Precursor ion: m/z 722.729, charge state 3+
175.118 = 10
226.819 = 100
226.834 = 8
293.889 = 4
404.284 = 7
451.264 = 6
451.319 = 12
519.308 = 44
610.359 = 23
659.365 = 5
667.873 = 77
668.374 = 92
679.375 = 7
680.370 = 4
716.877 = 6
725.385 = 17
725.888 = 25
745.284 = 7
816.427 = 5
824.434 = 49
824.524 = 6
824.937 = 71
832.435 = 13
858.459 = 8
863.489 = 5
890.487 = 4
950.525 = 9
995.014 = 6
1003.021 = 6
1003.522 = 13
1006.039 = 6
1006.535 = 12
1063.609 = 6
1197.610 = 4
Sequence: [TMTpro]-VDPTN[Deamidated]DRLSALVEIYR (very strong, 99%)
Mods: a TMTpro tag on the N-terminus and deamidation on N5
Elemental formula: C89[13C]7H157N23[15N]2O31
Matched intensity: 71%
Backbone bonds with an ion: 11 of 15
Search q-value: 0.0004
Precursor neutral mass: 2165.165 Da
Residues whose order the peaks leave open: P3-T4, A10-L11, V12-E13, I14-Y15
Peak annotations:
* 175.118 = y1
* 451.264 = y3
* 679.375 = y5
* 863.489 = y7
* 950.525 = y8
* 1063.609 = y9
* 610.359 = y10^2+
* 667.873 = y11^2+
* 725.385 = y12^2+
* 824.434 = y14^2+
* 404.284 = b1
* 519.308 = b2
* 832.435 = b5
* 858.459 = b13^2+
* 659.365 = y11-NH3^2+
* 716.877 = y12-NH3^2+
* 668.374 = y11^2+ 13C
* 725.888 = y12^2+ 13C
* 824.937 = y14^2+ 13C

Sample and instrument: The digestion used trypsin. Note that the instrument was Orbitrap Fusion Lumos.